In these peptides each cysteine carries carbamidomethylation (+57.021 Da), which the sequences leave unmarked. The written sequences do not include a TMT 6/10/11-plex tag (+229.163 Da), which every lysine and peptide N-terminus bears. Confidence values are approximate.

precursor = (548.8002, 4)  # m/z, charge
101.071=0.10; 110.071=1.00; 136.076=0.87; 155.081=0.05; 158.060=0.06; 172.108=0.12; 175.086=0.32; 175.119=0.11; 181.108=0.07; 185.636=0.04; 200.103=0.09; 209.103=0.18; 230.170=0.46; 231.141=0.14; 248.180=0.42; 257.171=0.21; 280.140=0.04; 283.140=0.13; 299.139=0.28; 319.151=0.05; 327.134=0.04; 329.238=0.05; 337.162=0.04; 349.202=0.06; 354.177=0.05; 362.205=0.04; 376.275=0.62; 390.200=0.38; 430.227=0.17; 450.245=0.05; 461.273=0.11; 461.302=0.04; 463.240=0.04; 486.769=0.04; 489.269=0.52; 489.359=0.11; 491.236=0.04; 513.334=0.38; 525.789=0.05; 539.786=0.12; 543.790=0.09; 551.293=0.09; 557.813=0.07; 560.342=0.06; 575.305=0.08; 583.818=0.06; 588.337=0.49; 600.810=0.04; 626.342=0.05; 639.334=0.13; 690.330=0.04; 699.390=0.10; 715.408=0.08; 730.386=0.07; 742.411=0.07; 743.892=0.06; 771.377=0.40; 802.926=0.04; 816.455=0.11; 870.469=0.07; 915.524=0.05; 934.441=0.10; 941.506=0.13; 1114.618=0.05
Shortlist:
  CVVPGQAHAQVTW(ox)HK: probable
Modifications: oxidation on W13
Bond coverage: 13 of 14
Protein's organism: Mus musculus
Measured neutral mass: 2191.172 Da
Order not shown by the fragments: P4-G5
What each peak is: y1 at 376.275, y2 at 513.334, y2^2 at 257.171, y3 at 715.408, y4 at 816.455, y5 at 915.524, y7 at 1114.618, y7^2 at 557.813, y8^2 at 626.342, y12^2 at 802.926, b1 at 390.200, b2 at 489.269, b3 at 588.337, b5 at 742.411, b6 at 870.469, b7 at 941.506, b8^2 at 539.786, b9^2 at 575.305, b10^2 at 639.334, b12-H2O^2 at 730.386, a1 at 362.205, a2 at 461.273, a3 at 560.342, internal PG at 155.081, internal QA-CO at 172.108, internal AH-CO at 181.108, internal QA at 200.103, internal AH at 209.103, internal AHA at 280.140, internal PGQ at 283.140, internal QAH at 337.162, internal PGQA at 354.177, internal PGQAH at 491.236, imm Q at 101.071, imm H at 110.071, cleaved tag at 230.170

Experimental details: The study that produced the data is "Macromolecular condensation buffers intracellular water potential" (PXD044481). The sample was taken from Mus musculus. The sample: material: primary lung fibroblasts; tmt channels: control, hypoosmotic, hyperosmotic, low temperature, high temperature (duplicates) mixed in one run. Protease for the digest: trypsin. Acquisition: HCD on Q Exactive.